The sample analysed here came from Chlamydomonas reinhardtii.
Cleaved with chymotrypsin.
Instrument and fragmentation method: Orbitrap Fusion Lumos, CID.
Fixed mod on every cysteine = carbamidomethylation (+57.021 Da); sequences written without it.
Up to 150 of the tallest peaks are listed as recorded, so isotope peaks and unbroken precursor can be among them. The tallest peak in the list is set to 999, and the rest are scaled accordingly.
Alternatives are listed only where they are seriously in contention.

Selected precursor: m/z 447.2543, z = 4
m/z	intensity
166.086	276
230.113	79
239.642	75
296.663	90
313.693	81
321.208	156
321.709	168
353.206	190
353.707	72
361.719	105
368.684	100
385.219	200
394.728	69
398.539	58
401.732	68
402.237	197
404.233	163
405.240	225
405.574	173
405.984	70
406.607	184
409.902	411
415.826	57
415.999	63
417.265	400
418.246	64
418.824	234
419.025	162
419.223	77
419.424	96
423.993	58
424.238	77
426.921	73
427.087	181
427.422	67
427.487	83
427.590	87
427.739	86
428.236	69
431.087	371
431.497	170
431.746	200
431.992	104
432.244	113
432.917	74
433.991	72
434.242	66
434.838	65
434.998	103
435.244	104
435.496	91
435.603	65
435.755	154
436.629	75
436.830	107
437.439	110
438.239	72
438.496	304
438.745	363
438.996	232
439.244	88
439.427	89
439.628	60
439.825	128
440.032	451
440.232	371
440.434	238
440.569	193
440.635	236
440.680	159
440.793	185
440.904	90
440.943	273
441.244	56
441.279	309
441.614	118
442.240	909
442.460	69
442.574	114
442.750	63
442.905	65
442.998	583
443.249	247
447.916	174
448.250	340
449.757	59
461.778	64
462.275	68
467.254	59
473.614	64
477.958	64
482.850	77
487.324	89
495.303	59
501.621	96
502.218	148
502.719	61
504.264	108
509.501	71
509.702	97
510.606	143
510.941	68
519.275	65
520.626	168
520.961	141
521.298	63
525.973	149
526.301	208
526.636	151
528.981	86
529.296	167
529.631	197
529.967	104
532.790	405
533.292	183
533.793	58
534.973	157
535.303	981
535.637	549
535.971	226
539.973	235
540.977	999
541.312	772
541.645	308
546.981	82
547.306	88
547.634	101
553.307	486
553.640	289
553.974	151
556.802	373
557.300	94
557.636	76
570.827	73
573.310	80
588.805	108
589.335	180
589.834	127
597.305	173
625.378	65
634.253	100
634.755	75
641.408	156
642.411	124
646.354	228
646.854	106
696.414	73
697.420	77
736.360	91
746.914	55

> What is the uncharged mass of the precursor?
Evaluating 4 × (m/z − 1.00728) gives 1784.988 Da.

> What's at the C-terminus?
Phenylalanine (F).

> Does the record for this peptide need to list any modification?
Modifications to report: none.

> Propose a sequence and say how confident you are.
KKTHNLTVKPRDTTF
Reliability: confident

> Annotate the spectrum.
166.086 (y1 +F), 736.360 (y6), 368.684 (y6(2+)), 532.790 (y9(2+) +TVK), 589.335 (y10(2+) +L), 646.354 (y11(2+) +N), 510.606 (y13(3+) +TH), 553.307 (y14(3+) +K), 495.303 (b4), 361.719 (b6(2+) +NL), 461.778 (b8(2+) +TV), 473.614 (b12(3+)), 540.977 (b14(3+) +TT), 239.642 (b4-NH3(2+)), 296.663 (b5-NH3(2+)), 353.206 (b6-NH3(2+)), 442.750 (p-H2O(4+)), 442.998 (p-NH3(4+)), 353.707 (b6-NH3(2+)+i), 443.249 (p-NH3(4+)+i), 462.275 (b8(2+)+i), 510.941 (y13(3+)+i), 533.292 (y9(2+)+i), 533.793 (y9(2+)+2i), 541.312 (b14(3+)+i), 541.645 (b14(3+)+2i), 553.640 (y14(3+)+i), 553.974 (y14(3+)+2i), 589.834 (y10(2+)+i), 646.854 (y11(2+)+i)

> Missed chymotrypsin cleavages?
It contains 1, located after L6.

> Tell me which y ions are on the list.
y1, y6, y9, y10, y11, y13 and y14.

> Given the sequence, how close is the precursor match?
The expected m/z is 447.2547, making the error -0.9 ppm.

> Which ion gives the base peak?
At m/z 540.977 the ion is b14(3+), which denotes the first 14 residues (KKTHNLTVKPRDTT), charge 3+.